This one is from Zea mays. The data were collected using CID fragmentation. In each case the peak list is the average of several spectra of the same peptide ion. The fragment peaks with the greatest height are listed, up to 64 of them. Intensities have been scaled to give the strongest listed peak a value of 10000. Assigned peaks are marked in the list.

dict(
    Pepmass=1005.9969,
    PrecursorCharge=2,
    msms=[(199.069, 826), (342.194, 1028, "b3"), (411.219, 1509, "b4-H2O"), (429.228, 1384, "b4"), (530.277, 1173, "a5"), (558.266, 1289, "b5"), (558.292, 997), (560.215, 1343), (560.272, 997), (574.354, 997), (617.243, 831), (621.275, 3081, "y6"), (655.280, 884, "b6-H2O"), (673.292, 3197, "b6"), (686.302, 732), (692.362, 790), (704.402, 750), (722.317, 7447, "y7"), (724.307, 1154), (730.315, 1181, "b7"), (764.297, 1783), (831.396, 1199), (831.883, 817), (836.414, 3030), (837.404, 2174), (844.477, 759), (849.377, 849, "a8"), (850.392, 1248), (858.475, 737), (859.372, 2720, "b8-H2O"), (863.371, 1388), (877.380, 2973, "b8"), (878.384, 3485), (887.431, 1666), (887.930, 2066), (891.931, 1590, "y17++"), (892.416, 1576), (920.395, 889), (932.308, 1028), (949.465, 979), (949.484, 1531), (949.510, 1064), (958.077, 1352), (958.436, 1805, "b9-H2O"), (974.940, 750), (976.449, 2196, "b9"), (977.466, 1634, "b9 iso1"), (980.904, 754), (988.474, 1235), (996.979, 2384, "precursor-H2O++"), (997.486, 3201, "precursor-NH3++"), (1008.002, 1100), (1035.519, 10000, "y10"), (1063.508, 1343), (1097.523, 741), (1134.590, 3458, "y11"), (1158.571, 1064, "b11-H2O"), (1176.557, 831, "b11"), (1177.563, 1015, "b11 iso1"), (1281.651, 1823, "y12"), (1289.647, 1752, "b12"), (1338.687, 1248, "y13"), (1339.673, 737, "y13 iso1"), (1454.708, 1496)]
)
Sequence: IDISEDGFVSLLTSDGNTK
Confidence in the match: 99%
Share of listed intensity explained: 58% | Source protein: Eukaryotic translation initiation factor 5A (TIF5A, P80639) | Order taken from the database: I1-D2, S10-L11, S14-K19